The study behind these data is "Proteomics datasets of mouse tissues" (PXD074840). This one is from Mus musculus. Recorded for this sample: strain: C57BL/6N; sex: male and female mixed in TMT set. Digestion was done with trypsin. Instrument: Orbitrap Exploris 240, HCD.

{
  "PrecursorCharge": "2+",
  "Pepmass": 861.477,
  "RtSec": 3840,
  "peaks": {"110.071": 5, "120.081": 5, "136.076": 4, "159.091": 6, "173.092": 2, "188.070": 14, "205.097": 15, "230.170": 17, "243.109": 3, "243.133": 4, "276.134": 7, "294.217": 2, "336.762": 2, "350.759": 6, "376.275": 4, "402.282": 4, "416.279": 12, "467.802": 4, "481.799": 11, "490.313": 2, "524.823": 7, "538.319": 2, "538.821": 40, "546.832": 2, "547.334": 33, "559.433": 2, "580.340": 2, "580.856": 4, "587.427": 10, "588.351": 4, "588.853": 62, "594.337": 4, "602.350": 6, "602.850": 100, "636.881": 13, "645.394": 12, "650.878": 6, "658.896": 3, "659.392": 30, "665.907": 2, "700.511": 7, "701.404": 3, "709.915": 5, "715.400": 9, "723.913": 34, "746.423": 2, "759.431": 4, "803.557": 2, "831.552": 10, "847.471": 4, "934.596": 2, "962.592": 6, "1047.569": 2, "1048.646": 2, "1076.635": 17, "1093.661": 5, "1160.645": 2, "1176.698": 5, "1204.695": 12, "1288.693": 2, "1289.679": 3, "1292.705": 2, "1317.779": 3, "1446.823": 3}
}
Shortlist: {"[TMT6plex]-K[TMT6plex]LMMNQLEAW": 0.99}
Modified residues: a TMT 6/10/11-plex tag on the N-terminus and a TMT 6/10/11-plex tag on K1
Chemical formula: C72[13C]8H130N16[15N]2O19S2
Bonds covered: 9 of 9
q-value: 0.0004
From protein: Mitochondrial ornithine transporter 1 (Slc25a15, Q9WVD5)
Species: Mus musculus
Observed mass: 1720.939 Da
Explained peaks: 602.850 is b6^2; 538.821 is b5^2; 723.913 is b8^2; 659.392 is b7^2; 1076.635 is b5; 230.170 is cleaved tag; 205.097 is y1; 1204.695 is b6; 831.552 is b3; 587.427 is b1; 715.400 is b8-NH3^2; 276.134 is y2; 700.511 is b2; 159.091 is immonium W; 962.592 is b4; 650.878 is b7-NH3^2; 1176.698 is a6; 759.431 is b9^2; 594.337 is b6-NH3^2; 243.133 is LE internal; 243.109 is NQ internal; 1317.779 is b7; 1446.823 is b8; 934.596 is a4; 803.557 is a3; 1048.646 is a5; 559.433 is a1